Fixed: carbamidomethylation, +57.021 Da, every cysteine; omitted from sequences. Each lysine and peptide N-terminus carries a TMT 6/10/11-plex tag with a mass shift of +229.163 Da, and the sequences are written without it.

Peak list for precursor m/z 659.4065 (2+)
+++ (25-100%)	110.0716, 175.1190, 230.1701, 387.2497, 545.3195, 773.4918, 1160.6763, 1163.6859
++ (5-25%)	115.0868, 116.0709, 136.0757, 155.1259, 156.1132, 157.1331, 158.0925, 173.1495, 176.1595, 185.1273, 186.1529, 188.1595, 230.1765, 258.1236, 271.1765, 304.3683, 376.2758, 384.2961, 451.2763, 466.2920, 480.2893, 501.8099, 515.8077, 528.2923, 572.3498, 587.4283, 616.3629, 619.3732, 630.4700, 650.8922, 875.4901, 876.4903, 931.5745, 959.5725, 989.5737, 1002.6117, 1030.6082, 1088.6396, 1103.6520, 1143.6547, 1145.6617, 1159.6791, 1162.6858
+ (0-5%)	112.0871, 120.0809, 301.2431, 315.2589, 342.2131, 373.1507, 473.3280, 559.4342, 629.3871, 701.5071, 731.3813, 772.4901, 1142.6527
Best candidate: KADWALR
Match confidence: 90%
Other candidates: none in contention
Mods: only the fixed ones
Molecular formula: C55[13C]8H102N14[15N]2O14
Monoisotopic mass: 1316.7971 Da
Error: +1.1 ppm
Cleavages seen: 5 of 6
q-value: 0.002
Neutral mass: 1316.798 Da
Order not shown by the fragments: A2-D3
Peak identities: 175.1190 is y1, 545.3195 is y4, 731.3813 is y6, 587.4283 is b1, 773.4918 is b3, 959.5725 is b4, 480.2893 is b4^2+, 1030.6082 is b5, 515.8077 is b5^2+, 572.3498 is b6^2+, 158.0925 is y1-17, 271.1765 is y2-17, 342.2131 is y3-17, 528.2923 is y4-17, 559.4342 is a1, 630.4700 is a2, 931.5745 is a4, 1002.6117 is a5, 650.8922 is precursor-17^2+, 373.1507 is internal ADW, 112.0871 is R-17 immonium, 230.1701 is intact tag

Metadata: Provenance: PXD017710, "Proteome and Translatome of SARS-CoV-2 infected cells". Taxonomy: Homo sapiens. Conditions of this sample: run type: fraction series; material: cells; fraction: 7. Enzymatic digestion was performed using trypsin. Instrument: Q Exactive HF (fragmentation by HCD).